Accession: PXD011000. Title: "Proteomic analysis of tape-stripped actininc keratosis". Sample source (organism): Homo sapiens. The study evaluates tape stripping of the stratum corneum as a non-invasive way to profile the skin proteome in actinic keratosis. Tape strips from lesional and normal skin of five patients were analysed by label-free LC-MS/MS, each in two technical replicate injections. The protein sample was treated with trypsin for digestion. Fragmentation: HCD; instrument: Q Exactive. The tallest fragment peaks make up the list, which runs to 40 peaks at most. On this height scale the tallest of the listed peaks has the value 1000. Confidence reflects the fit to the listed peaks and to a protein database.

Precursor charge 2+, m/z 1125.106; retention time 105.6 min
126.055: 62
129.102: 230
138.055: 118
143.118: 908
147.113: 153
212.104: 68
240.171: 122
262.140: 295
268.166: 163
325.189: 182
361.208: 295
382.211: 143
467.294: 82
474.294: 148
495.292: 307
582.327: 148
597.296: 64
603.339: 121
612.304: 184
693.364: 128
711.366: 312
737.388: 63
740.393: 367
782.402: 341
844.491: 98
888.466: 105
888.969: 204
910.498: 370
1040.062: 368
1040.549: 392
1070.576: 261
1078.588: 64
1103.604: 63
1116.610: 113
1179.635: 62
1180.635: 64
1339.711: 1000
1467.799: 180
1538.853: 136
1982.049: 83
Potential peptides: {"(cam)-IPGGLSEAKPATPEIQEIVDK": "good"}
Theoretical neutral mass: 2248.1951 Da
Protein match: Cystatin-A (CSTA, P01040)
Precursor neutral mass: 2248.197 Da
Order not shown by the fragments: P10-A11, P13-E14, I15-Q16
Matched peaks:
129.102	y1-H2O
143.118	a1
147.113	y1
212.104	internal PGG
240.171	a2
262.140	y2
268.166	b2
325.189	b3
361.208	y3
382.211	b4
474.294	y4
495.292	b5
582.327	b6
603.339	y5
693.364	b7-H2O
711.366	b7
782.402	b8
844.491	y7
888.466	b17 2+
888.969	b17 2+ iso1
910.498	b9
1040.062	y20 2+
1070.576	y9
1078.588	b11
1116.610	precursor-NH3 2+
1179.635	b12
1180.635	b12 iso1
1339.711	y12
1467.799	y13
1538.853	y14
1982.049	y19